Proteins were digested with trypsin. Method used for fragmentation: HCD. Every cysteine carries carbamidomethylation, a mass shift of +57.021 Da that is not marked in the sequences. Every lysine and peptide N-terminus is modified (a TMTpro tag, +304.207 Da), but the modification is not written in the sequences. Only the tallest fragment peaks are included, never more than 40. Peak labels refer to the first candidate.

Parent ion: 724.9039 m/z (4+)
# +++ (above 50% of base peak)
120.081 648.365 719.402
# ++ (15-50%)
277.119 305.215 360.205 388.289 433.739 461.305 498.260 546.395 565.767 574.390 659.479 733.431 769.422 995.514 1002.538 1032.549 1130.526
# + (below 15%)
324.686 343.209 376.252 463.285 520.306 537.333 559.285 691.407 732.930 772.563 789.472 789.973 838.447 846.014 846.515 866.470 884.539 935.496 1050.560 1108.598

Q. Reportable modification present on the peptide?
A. Yes, namely phosphorylation on S14.

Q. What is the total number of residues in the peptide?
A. The peptide has 21 residues.

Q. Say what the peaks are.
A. 719.402: b5+, 120.081: immonium F, 648.365: b4+, 995.514: b7+, 769.422: y7+, 305.215: whole tag, 1032.549: y10-H3PO4+, 546.395: int(LK), 565.767: y10++, 1130.526: y10+, 498.260: int(PISEA), 277.119: int(FE), 733.431: y11-H3PO4++ iso1, 659.479: int(ILK), 789.973: y12-H3PO4++ iso1, 935.496: y9-H3PO4+, 732.930: y11-H3PO4++, 1108.598: b8+, 376.252: b1+, 866.470: b6+, 559.285: y5+, 520.306: b3+, 343.209: y3+, 463.285: b2+, 789.472: y12-H3PO4++, 846.515: y13-H3PO4++ iso1, 772.563: int(LILK), 691.407: a5+, 846.014: y13-H3PO4++

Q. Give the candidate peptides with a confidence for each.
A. ASGQAFELILKPPS(+79.97)PISEAPR [near certain, 99%]

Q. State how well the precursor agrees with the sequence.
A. The mass error is +3.7 ppm, as the calculated m/z is 724.9012.

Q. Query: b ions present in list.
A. b1, b2, b3, b4, b5, b6, b7 and b8.

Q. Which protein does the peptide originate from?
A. Stathmin-2 (Stmn2, P55821), residues 49 to 69.

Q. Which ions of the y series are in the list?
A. y3, y5, y7 and y10.